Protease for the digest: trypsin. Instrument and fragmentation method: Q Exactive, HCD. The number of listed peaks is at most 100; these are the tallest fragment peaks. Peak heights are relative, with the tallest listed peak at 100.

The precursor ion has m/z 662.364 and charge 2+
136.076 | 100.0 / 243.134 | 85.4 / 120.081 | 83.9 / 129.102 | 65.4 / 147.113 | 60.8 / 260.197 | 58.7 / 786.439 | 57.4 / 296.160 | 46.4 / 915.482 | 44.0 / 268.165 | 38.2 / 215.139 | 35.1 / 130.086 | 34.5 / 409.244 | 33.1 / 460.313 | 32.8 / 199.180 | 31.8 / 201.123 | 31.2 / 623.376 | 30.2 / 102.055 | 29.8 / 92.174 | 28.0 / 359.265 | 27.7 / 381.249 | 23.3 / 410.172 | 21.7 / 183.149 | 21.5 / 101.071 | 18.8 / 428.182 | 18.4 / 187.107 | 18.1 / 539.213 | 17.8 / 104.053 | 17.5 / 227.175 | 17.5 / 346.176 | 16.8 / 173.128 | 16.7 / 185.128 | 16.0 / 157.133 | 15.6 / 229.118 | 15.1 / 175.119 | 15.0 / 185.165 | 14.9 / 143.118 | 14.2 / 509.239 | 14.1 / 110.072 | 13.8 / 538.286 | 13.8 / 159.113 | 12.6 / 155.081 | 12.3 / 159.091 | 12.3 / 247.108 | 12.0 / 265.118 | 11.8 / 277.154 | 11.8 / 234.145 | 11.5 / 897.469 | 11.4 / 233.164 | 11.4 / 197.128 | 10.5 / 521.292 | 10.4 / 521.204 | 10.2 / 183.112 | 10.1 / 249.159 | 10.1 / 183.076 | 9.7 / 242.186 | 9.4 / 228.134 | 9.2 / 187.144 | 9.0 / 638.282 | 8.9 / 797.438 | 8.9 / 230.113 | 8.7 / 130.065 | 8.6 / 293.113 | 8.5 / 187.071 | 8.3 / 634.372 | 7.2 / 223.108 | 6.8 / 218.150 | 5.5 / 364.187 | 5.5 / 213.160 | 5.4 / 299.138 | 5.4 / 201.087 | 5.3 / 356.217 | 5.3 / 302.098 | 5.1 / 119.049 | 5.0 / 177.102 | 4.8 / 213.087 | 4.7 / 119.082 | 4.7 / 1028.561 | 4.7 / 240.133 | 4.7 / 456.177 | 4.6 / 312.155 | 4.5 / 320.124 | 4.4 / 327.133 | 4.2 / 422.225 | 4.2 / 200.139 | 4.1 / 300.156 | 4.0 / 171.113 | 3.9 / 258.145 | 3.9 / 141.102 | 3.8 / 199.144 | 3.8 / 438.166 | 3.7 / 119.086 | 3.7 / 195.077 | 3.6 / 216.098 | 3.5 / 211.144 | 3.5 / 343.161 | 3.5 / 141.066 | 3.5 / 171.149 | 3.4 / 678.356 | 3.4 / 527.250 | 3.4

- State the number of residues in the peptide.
  The peptide is 11 residues long.

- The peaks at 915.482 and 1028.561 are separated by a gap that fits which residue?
  It works out to 113.079, which fits leucine or isoleucine (L/I) (residue mass 113.084).

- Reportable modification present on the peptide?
  Yes, the peptide carries cyclisation to pyroglutamate on the N-terminus.

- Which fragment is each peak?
  147.113 [y_1 +K]; 260.197 [y_2 +L]; 359.265 [y_3 +V]; 460.313 [y_4 +T]; 623.376 [y_5 +Y]; 786.439 [y_6 +Y]; 915.482 [y_7 +E]; 1028.561 [y_8 +L]; 183.076 [b_2 +[-17.0265]-QA]; 296.160 [b_3 +I]; 409.244 [b_4 +L]; 538.286 [b_5 +E]; 129.102 [y_1-H2O]; 130.086 [y_1-NH3]; 242.186 [y_2-H2O]; 897.469 [y_7-H2O]; 155.081 [a_2]; 268.165 [a_3]; 381.249 [a_4]; 346.176 [internal YTV-H2O]; 356.217 [internal ILE]; 364.187 [internal YTV]; 410.172 [internal YYT-H2O]; 428.182 [internal YYT]; 438.166 [internal EYY-H2O]; 456.177 [internal EYY]; 527.250 [internal YYTV]; 101.071 [Imm-Q]; 102.055 [Imm-E]; 136.076 [Imm-Y]

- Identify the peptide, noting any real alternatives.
  [-17.0265]-QAILEYYTVLK, probability 99%

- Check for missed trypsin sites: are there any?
  It has none.

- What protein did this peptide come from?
  Type IV pilus, mannose-sensitive hemagglutinin D (MSHN) (mshN, B6EM75), residues 184 to 194.

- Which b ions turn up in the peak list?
  b2, b3, b4 and b5.

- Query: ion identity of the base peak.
  The signal at m/z 136.076 corresponds to Imm-Y, namely the immonium ion of tyrosine.